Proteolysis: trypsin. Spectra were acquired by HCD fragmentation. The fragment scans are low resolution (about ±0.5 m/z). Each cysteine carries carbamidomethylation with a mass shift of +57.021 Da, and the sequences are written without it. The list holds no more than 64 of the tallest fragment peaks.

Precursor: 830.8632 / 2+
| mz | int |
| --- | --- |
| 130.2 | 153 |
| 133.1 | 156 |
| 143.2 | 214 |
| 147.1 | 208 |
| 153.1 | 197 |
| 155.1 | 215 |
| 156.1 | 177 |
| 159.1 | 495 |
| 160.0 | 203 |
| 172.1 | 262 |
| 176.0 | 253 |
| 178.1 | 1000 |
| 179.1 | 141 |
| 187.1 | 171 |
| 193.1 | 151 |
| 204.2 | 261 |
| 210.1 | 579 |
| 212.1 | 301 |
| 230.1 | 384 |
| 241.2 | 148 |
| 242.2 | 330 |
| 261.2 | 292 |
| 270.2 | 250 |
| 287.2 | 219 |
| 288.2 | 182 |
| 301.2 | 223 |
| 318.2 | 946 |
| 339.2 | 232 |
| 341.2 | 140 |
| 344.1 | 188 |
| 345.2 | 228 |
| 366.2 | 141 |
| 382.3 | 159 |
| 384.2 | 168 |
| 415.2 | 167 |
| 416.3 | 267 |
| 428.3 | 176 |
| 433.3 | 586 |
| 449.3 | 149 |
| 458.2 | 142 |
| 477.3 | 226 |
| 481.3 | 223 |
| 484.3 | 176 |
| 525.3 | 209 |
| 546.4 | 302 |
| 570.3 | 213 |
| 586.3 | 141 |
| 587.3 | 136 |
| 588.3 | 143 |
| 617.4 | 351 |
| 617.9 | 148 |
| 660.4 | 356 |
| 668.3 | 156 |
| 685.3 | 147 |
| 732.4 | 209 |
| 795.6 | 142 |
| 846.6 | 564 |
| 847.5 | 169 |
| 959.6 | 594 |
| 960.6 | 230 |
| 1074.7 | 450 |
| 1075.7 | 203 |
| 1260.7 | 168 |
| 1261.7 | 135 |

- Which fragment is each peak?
  147.1 y1, 204.2 y2, 261.2 y3, 318.2 y4, 433.3 y5, 546.4 y6, 617.4 y7, 732.4 y8, 846.6 y9, 959.6 y10, 1074.7 y11, 1260.7 y12, 172.1 b2, 287.2 b3, 130.2 y1-NH3, 187.1 y2-NH3, 301.2 y4-NH3, 415.2 y5-H2O, 416.3 y5-NH3, 155.1 b2-NH3, 270.2 b3-NH3, 384.2 b4-NH3, 570.3 b5-NH3, 685.3 b6-NH3, 159.1 immonium W, 847.5 y9 isotope, 960.6 y10 isotope, 1075.7 y11 isotope, 1261.7 y12 isotope

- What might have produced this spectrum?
  GNDNWDLNDALDGGGK (prob. 99%)

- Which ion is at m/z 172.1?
  The peak at m/z 172.1 is b2: the first 2 residues (GN), charge 1+.

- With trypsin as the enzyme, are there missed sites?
  No, none.